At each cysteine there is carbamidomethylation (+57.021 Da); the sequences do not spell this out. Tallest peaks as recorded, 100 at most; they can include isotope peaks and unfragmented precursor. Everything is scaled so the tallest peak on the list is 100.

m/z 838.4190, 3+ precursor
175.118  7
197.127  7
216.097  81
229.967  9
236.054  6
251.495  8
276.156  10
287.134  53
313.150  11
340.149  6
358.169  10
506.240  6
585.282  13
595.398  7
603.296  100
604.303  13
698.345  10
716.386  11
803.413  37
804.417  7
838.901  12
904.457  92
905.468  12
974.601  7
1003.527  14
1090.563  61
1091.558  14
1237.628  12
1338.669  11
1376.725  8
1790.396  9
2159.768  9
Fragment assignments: 276.16 -> y(2) | 506.24 -> y(4) | 603.30 -> y(5) | 716.39 -> y(6) | 803.41 -> y(7) | 904.46 -> y(8) | 1003.53 -> y(9) | 1090.56 -> y(10) | 1237.63 -> y(11) | 1338.67 -> y(12) | 216.10 -> b(2) | 287.13 -> b(3) | 358.17 -> b(4) | 585.28 -> y(5)-H2O | 604.30 -> y(5) isotope | 804.42 -> y(7) isotope | 905.47 -> y(8) isotope | 1091.56 -> y(10) isotope
Sequence: TNAADDKKPAYTFSVTSLPTEEK, 99%
Mods: none; Formula: C110H173N27O40; Cleavages seen: 13 of 22; Protein match: SAG-related sequence SRS20A (TGGT1_285870, S7UNS7); Location: 235-257; Observed mass: 2512.235 Da

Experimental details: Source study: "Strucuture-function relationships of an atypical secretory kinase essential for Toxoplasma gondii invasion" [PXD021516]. The analysed material came from Toxoplasma gondii GT1. The protease here was trypsin. Source instrument: Q Exactive Plus.